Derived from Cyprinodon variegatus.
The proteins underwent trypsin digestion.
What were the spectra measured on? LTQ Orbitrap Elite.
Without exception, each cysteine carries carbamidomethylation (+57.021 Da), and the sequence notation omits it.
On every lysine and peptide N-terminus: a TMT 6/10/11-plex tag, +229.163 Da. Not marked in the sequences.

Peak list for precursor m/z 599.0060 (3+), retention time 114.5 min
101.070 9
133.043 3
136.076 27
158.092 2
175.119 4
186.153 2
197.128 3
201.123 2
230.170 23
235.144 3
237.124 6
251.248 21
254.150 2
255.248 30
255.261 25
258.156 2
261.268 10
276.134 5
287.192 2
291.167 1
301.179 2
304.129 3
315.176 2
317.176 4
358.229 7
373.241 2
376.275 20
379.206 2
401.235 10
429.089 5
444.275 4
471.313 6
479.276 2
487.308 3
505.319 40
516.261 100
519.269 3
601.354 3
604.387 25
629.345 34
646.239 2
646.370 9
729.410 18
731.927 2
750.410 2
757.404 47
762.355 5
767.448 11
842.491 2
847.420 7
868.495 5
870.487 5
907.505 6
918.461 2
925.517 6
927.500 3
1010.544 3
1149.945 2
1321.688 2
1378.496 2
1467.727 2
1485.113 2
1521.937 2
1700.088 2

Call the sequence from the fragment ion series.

The precursor's neutral mass is 1793.996 Da, given m/z 599.0060 and charge 3+.

y series, reading in from the C-terminus, initial value water plus a proton (19.018):
y1 376.275: +357.257 = K(+229.16)
y2 505.319: +129.044 = E
y3 604.387: +99.068 = V
y4 767.448: +163.061 = Y
y5 868.495: +101.047 = T
y6 925.517: +57.022 = G
Interval from the last y ion to the full peptide (MH+): 869.49 = a gap that this step does not resolve

b series, reading in from the N-terminus, initial value a proton (1.007):
b1 287.192: +286.185 = G with the terminal +229.16
b2 401.235: +114.043 = N
b3 516.261: +115.026 = D
b4 629.345: +113.084 = L/I
b5 757.404: +128.059 = Q
b6 870.487: +113.083 = L/I

The spectrum is assigned to GNDLQIGTYVEK, calculated mass 1793.993 Da. The masses do not tell L from I, so that choice is not read from the ladders.

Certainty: 0.99
Assignments: [(101.07, "Imm-Q"), (136.08, "Imm-Y"), (230.17, "cleaved tag"), (287.19, "b1"), (373.24, "a2"), (376.28, "y1"), (401.24, "b2"), (487.31, "y2-18"), (505.32, "y2"), (516.26, "b3"), (601.35, "a4"), (604.39, "y3"), (629.35, "b4"), (729.41, "a5"), (757.40, "b5"), (767.45, "y4"), (842.49, "a6"), (868.50, "y5"), (870.49, "b6"), (907.51, "y6-18"), (925.52, "y6"), (1010.54, "b8-18")]